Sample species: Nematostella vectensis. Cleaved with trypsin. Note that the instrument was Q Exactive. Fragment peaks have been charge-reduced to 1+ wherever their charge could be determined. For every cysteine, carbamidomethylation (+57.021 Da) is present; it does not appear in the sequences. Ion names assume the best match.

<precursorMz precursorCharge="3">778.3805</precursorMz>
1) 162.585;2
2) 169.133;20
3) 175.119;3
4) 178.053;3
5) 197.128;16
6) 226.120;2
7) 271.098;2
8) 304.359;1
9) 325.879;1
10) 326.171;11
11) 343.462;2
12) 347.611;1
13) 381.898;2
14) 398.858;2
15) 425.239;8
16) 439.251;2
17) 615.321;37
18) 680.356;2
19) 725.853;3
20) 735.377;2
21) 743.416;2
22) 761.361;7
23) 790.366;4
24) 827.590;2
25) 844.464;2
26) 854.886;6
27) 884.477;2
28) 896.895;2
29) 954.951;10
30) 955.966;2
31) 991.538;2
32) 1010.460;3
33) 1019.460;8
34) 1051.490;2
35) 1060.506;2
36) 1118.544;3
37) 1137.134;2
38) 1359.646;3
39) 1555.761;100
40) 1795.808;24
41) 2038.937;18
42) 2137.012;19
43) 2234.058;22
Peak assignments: {"615.321": "y_5", "1795.808": "y_15", "2234.058": "y_19", "169.133": "a_2", "2137.012": "y_18", "197.128": "b_2", "326.171": "internal PVE", "954.951": "y_16++", "425.239": "b_4", "854.886": "y_14++", "790.366": "y_13++", "1010.460": "y_17-H2O++", "725.853": "y_12++", "175.119": "y_1", "991.538": "y_8", "743.416": "y_6", "844.464": "y_7", "226.120": "internal PQ"}
Rank 1: VPVEISEEQTDDFTKPQQSR
Posterior probability: 0.99
Formula: C99H157N27O38 | Bond coverage: 12 of 19 | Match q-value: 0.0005 | Organism: Nematostella vectensis | Residues whose order the peaks leave open: V3-E4, Q9-D12, P16-S19